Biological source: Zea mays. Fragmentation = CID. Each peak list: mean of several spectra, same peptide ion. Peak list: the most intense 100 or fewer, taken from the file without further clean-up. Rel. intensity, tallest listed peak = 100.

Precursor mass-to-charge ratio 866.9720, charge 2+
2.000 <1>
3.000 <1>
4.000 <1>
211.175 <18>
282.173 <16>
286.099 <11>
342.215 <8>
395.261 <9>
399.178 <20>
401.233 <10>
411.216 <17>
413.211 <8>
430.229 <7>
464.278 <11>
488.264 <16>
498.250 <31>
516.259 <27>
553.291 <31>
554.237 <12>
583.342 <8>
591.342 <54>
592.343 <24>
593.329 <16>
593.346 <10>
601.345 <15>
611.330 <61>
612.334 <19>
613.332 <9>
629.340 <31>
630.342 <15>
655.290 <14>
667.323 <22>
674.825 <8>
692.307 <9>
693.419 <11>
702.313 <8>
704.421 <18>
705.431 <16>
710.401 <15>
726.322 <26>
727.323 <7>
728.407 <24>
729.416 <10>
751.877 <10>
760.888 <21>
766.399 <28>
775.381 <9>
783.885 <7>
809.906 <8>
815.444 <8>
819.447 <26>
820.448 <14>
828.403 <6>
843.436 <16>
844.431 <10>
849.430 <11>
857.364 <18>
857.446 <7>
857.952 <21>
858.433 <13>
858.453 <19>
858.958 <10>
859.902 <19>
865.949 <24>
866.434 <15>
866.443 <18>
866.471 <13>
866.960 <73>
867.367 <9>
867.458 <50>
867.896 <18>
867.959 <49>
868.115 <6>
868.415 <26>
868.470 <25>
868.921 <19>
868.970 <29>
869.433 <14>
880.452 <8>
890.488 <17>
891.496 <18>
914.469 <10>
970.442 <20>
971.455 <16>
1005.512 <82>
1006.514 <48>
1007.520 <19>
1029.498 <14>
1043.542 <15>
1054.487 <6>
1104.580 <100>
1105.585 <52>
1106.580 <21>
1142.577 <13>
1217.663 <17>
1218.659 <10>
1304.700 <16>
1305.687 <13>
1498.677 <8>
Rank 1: VLSESIVDADLPSFIK (prob. 0.99)
Mods: none | Molecular formula: C79H129N17O26 | Calculated monoisotopic mass: 1731.9295 Da | Cleavages seen: 9 of 15 | Residues the ladder does not order: V1-L2, S3-E4, P12-K16
Explained peaks:
* 282.173 = b3-18
* 411.216 = b4-18
* 488.264 = a5
* 498.250 = b5-18
* 516.259 = b5
* 591.342 = y5
* 592.343 = y5 isotope
* 593.346 = y5 2nd isotope
* 601.345 = a6
* 611.330 = b6-18
* 612.334 = b6-18 isotope
* 613.332 = b6-18 2nd isotope
* 629.340 = b6
* 630.342 = b6 isotope
* 704.421 = y6
* 705.431 = y6 isotope
* 710.401 = b7-18
* 728.407 = b7
* 729.416 = b7 isotope
* 751.877 = y14-18^2+
* 760.888 = y14^2+
* 815.444 = a8
* 819.447 = y7
* 820.448 = y7 isotope
* 843.436 = b8
* 844.431 = b8 isotope
* 857.952 = prec-18^2+
* 858.453 = prec-18^2+ isotope
* 858.958 = prec-18^2+ 2nd isotope
* 866.960 = prec^2+
* 867.458 = prec^2+ isotope
* 867.959 = prec^2+ 2nd isotope
* 868.470 = prec^2+ 3rd isotope
* 890.488 = y8
* 891.496 = y8 isotope
* 914.469 = b9
* 1005.512 = y9
* 1006.514 = y9 isotope
* 1007.520 = y9 2nd isotope
* 1029.498 = b10
* 1104.580 = y10
* 1105.585 = y10 isotope
* 1106.580 = y10 2nd isotope
* 1142.577 = b11
* 1217.663 = y11
* 1218.659 = y11 isotope
* 1304.700 = y12
* 1305.687 = y12 isotope